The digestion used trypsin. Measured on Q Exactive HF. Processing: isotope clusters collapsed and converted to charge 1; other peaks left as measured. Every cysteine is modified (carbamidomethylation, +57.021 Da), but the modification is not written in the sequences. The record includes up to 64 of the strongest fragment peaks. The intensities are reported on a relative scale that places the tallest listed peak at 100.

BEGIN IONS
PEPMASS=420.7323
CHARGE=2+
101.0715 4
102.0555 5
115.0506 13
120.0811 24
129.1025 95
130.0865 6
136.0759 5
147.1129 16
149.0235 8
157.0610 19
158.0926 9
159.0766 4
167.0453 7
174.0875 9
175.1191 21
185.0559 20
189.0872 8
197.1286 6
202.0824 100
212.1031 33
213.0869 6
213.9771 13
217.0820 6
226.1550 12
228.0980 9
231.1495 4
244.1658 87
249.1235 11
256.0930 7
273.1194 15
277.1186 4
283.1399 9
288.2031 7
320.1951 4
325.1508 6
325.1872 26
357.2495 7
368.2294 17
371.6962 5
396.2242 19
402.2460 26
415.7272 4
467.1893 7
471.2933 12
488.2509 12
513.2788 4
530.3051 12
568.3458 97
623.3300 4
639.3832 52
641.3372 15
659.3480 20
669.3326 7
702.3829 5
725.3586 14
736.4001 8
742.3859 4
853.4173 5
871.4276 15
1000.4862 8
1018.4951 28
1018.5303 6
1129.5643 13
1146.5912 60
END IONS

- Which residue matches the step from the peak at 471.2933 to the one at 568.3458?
  For a gap of 97.0525, the match is proline (P), with residue mass 97.0528.

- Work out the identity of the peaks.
  147.1129 -> y1 +K; 244.1658 -> y2 +P; 357.2495 -> y3 +I; 471.2933 -> y4 +N; 568.3458 -> y5 +P; 639.3832 -> y6 +A; 320.1951 -> y6++; 202.0824 -> b2 +SN; 273.1194 -> b3 +A; 129.1025 -> y1-H2O; 130.0865 -> y1-NH3; 226.1550 -> y2-H2O; 736.4001 -> y7-NH3; 185.0559 -> b2-NH3; 256.0930 -> b3-NH3; 467.1893 -> b5-NH3; 174.0875 -> a2; 283.1399 -> internal NAP; 325.1872 -> internal PNI; 396.2242 -> internal APNI

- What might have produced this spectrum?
  SNAPNIPK, very high, 99%

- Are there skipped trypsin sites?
  Zero missed sites.

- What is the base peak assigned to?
  The peak at m/z 202.0824 is b2: the first 2 residues (SN), charge 1+.

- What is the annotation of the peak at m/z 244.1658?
  That peak, m/z 244.1658, is y2: the last 2 residues (PK), charge 1+.